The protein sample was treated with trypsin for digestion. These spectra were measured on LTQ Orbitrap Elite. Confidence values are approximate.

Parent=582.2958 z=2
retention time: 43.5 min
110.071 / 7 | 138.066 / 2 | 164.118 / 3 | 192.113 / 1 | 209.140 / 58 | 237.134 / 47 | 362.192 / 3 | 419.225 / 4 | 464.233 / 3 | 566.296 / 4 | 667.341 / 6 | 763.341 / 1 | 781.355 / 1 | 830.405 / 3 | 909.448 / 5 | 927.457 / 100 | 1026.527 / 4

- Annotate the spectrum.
  419.225 is y(5), 566.296 is y(6), 667.341 is y(7), 830.405 is y(8), 927.457 is y(9), 464.233 is y(9)++, 1026.527 is y(10), 237.134 is b(2), 909.448 is y(9)-H2O, 209.140 is a(2), 110.071 is immonium H

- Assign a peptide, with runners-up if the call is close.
  HVPYTFGGGTK
Est. probability: 0.99

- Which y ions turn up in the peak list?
  y5, y6, y7, y8, y9 and y10.

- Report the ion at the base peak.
  The signal at m/z 927.457 is annotated y(9): the last 9 residues (PYTFGGGTK), charge 1+.

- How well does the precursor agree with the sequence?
  Against the calculated m/z of 582.2958, the error is -0.1 ppm.